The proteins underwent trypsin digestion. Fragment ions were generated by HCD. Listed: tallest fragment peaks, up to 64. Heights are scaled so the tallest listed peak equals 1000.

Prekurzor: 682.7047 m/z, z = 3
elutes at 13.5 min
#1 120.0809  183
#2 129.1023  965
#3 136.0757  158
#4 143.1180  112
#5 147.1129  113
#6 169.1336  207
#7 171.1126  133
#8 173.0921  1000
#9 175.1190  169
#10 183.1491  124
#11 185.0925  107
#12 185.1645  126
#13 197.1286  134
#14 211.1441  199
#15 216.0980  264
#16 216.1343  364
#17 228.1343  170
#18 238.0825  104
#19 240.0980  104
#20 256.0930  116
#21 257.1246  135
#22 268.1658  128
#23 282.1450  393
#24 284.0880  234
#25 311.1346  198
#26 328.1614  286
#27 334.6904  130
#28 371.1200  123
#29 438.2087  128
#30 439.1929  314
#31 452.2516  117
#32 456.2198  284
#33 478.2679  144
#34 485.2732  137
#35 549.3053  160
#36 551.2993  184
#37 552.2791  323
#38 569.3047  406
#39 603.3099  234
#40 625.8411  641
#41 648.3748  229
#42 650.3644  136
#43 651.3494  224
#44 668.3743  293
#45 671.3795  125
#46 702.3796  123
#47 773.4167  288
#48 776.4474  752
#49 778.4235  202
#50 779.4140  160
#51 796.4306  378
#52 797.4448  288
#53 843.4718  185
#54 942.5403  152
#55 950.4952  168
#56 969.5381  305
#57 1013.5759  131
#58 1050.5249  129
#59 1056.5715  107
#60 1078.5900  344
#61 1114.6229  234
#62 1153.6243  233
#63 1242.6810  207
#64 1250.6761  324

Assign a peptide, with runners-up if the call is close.
QAQQIVQPPSPVAVSQSKPG 95%

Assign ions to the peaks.
173.0921 y2, 603.3099 y6, 702.3796 y7, 773.4167 y8, 969.5381 y10, 485.2732 y10++, 1056.5715 y11, 1153.6243 y12, 1250.6761 y13, 625.8411 y13++, 328.1614 b3, 456.2198 b4, 569.3047 b5, 668.3743 b6, 796.4306 b7, 311.1346 b3-NH3, 438.2087 b4-H2O, 439.1929 b4-NH3, 551.2993 b5-H2O, 552.2791 b5-NH3, 650.3644 b6-H2O, 651.3494 b6-NH3, 778.4235 b7-H2O, 143.1180 VA-CO internal, 169.1336 PV-CO internal, 171.1126 VA internal, 185.0925 PS internal, 197.1286 PV internal, 216.0980 SQ internal, 216.1343 SK internal, 228.1343 VQ internal, 257.1246 QQ internal, 268.1658 PVA internal, 282.1450 PPS internal, 452.2516 PSPVA internal, 478.2679 PPSPV internal, 549.3053 PPSPVA internal

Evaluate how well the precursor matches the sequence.
Theory gives m/z 682.7041; the error is then +0.8 ppm.